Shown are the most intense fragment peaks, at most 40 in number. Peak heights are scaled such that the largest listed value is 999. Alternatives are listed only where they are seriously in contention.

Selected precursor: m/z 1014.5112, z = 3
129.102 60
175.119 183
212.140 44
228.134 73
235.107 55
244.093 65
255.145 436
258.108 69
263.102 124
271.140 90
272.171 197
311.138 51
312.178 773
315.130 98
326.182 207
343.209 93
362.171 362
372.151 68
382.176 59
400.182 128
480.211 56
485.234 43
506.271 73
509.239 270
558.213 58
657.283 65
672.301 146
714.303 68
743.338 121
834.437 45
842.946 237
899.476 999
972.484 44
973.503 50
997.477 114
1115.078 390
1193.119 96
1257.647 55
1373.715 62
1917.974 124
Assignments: 312.178 y2, 1115.078 y20^2+, 842.946 y15^2+, 175.119 y1, 400.182 b3, 315.130 int QEG, 1193.119 y22^2+, 271.140 b2, 714.303 b6, 372.151 int NEQ, 657.283 b5, 129.102 a1, 382.176 b3-H2O, 1257.647 y23^2+, 973.503 y17^2+, 834.437 y15-NH3^2+
Sequence: (+43.01)-LNEQEGVPSVFNPPPSRPLQVNTADHR
Chance of being right: 90%
Modified residues: carbamylation on the N-terminus | Molecular formula: C131H205N41O43 | Cleavages seen: 10 of 26 | Protein: FAS-associated factor 2 (FAF2, Q96CS3) | Location: 51-77 | Precursor neutral mass: 3040.512 Da | Residues whose order the peaks leave open: L1-N2, P8-V10, F11-N12, P13-D25

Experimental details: The sample was prepared from Homo sapiens. The sample: clinical group: histologically normal; time: fetal; material: brain; extract: basic reversed-phase peptide fractionation; method: basic reversed-phase fractionation, LTQ Orbitrap Elite; fraction: 22. Peptides were produced with trypsin as the protease. Ion dissociation was performed by HCD.